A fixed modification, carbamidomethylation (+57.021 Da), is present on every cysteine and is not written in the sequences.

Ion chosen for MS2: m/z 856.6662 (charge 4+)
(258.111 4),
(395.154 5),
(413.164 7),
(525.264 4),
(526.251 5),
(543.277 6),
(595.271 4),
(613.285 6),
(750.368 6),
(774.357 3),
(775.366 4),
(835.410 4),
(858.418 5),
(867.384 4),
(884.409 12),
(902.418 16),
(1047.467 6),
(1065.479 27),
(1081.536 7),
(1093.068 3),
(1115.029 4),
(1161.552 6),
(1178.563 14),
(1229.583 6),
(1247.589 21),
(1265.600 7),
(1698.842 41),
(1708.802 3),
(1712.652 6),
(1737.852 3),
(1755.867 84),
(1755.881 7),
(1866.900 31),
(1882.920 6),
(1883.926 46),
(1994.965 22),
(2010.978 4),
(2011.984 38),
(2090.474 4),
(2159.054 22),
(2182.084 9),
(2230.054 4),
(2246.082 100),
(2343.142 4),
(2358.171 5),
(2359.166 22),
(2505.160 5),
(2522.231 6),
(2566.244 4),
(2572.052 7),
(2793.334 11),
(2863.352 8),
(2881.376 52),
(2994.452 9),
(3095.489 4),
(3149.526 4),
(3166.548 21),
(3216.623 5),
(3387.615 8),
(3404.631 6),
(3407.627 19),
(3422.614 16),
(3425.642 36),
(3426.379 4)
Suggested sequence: QEATLSGSQYISFQQGPSM[+15.9949]ALHSGLHHRPDK
Conf.: very likely, 90%
Also possible: none in contention
Chemical formula: C147H227N45O48S
Calculated monoisotopic mass: 3422.6426 Da
Precursor error: -2.0 ppm
Explained intensity: 75%
Cleavages seen: 13 of 30
From protein: Cyclin-T2 (Ccnt2, Q7TQK0)
Position in protein: 366-396
Observed mass: 3422.636 Da
Annotation:
(258.111 4) b2,
(395.154 5) none,
(413.164 7) b4-NH3,
(525.264 4) b5-H2O,
(526.251 5) b5-NH3,
(543.277 6) b5,
(595.271 4) none,
(613.285 6) b6-NH3,
(750.368 6) none,
(774.357 3) b8,
(775.366 4) none,
(835.410 4) none,
(858.418 5) none,
(867.384 4) none,
(884.409 12) b9-H2O,
(902.418 16) b9,
(1047.467 6) b10-H2O,
(1065.479 27) b10,
(1081.536 7) none,
(1093.068 3) none,
(1115.029 4) y20-NH3^2,
(1161.552 6) none,
(1178.563 14) b11,
(1229.583 6) none,
(1247.589 21) b12-H2O,
(1265.600 7) b12,
(1698.842 41) y15,
(1708.802 3) none,
(1712.652 6) none,
(1737.852 3) y16-H2O,
(1755.867 84) y16,
(1755.881 7) none,
(1866.900 31) y17-NH3,
(1882.920 6) none,
(1883.926 46) y17,
(1994.965 22) y18-NH3,
(2010.978 4) none,
(2011.984 38) y18,
(2090.474 4) none,
(2159.054 22) y19,
(2182.084 9) y20-CH4SO,
(2230.054 4) none,
(2246.082 100) y20,
(2343.142 4) none,
(2358.171 5) none,
(2359.166 22) y21,
(2505.160 5) none,
(2522.231 6) y22,
(2566.244 4) none,
(2572.052 7) none,
(2793.334 11) none,
(2863.352 8) y26-H2O,
(2881.376 52) y26,
(2994.452 9) y27,
(3095.489 4) y28,
(3149.526 4) y29-NH3,
(3166.548 21) y29,
(3216.623 5) none,
(3387.615 8) none,
(3404.631 6) none,
(3407.627 19) none,
(3422.614 16) none,
(3425.642 36) none,
(3426.379 4) none

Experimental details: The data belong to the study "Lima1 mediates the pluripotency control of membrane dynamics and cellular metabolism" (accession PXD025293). Sample source (organism): Mus musculus. Recorded for this sample: treatment: proximity-dependent biotinylation of Lima1 interactors; extract: anti-biotin antibody enrichment of biotinylated peptides. The peptides come from proteins digested with trypsin. MS instrument: timsTOF Pro. Charge deconvolution was applied to those fragments whose charge was readable.